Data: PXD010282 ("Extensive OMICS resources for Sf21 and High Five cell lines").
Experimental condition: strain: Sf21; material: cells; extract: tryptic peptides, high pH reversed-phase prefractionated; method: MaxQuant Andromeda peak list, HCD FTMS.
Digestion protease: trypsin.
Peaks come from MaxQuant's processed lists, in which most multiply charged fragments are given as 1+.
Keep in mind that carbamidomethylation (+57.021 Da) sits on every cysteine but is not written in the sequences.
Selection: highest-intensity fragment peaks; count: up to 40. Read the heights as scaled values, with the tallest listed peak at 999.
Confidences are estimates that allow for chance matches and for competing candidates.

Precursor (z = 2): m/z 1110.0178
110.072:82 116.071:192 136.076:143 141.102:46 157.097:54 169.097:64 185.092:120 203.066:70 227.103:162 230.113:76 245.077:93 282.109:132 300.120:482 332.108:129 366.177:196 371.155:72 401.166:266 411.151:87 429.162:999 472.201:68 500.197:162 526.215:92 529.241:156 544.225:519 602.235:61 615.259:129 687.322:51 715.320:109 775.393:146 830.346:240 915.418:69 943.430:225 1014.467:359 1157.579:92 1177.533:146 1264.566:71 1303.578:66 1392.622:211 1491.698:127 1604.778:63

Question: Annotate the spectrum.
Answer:
116.07	y1 +P
544.23	y5
615.26	y6 +A
366.18	b3 +VEH
529.24	b4 +Y
715.32	b5 +W
830.35	b6 +D
943.43	b7 +L
1014.47	b8 +A
1177.53	b9 +Y
1264.57	b10 +S
1392.62	b12 +GA
1491.70	b13 +V
1604.78	b14 +L
227.10	y2-H2O
429.16	y4-H2O
526.22	y5-H2O
1303.58	b11-H2O
687.32	a5
141.10	int AP-CO
157.10	int PS-CO
169.10	int AP
185.09	int PS
203.07	int SD
245.08	int DE
282.11	int PSD-H2O
300.12	int PSD
332.11	int SDE
371.16	int APSD
602.24	int HYWD
110.07	imm. H
136.08	imm. Y

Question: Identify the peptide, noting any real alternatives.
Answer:
* VEHYWDLAYSGAVLAPSDEP (confident, 99%)

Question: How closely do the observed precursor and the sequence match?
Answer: theoretical_mz=1110.0182; error=-0.4 ppm.

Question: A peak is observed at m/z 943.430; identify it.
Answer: m/z 943.430 is identified as b7, representing the first 7 residues (VEHYWDL), charge 1+.

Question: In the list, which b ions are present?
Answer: b3, b4, b5, b6, b7, b8, b9, b10, b12, b13 and b14.

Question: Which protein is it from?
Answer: LOW QUALITY PROTEIN: U4/U6 small nuclear ribonucleoprotein Prp3 (LOC118278569, A0A9R0E647, Spodoptera frugiperda), residues 683 to 702; the same sequence is also encoded elsewhere (other genes: 2).